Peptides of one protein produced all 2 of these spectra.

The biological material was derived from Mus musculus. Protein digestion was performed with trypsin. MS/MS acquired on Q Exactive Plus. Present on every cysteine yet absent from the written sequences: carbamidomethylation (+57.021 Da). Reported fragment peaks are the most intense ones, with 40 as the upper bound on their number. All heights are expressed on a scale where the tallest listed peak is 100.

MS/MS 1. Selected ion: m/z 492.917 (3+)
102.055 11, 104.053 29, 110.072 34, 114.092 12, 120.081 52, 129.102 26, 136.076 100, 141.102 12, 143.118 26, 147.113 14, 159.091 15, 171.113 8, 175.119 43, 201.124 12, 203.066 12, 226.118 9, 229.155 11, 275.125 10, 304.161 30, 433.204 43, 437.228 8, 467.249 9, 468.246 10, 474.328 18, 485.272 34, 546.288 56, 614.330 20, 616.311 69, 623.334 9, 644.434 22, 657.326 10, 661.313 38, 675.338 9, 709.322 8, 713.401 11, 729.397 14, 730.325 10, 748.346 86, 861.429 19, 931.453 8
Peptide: KQEVMISDLEER
Confidence: high, 99%
Annotated peaks:
ion	m/z
y1	175.12
y2	304.16
y3	433.20
y4	546.29
y5	661.31
y6	748.35
y7	861.43
b4	485.27
b5	616.31
b6	729.40
b8	931.45
b2-H2O++	120.08
b4-NH3	468.25
internal IS	201.12
internal SD	203.07
immonium E	102.06
immonium M	104.05

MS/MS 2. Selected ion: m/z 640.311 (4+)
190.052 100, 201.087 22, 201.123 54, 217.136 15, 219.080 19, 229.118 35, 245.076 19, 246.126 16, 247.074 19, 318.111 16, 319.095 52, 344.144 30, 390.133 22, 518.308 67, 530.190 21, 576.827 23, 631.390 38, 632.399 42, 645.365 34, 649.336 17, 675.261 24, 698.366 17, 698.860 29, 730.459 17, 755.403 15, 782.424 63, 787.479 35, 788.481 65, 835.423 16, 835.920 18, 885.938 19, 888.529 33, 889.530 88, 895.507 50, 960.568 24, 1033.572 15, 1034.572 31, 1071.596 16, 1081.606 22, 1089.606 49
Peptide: VEDMAELTCLN[+0.9840]EASVLHNLKDR
Confidence: fairly high, 95%
Annotated peaks:
ion	m/z
y5	645.37
y6	782.42
y7	895.51
y9	1081.61
y10++	576.83
y12++	698.86
y13++	755.40
y14++	835.42
y15++	885.94
b2	229.12
b3	344.14
b6	675.26
a2	201.12
internal DMA	318.11
y14++ isotope	835.92

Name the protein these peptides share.
Myosin-10 (Myh10, Q61879).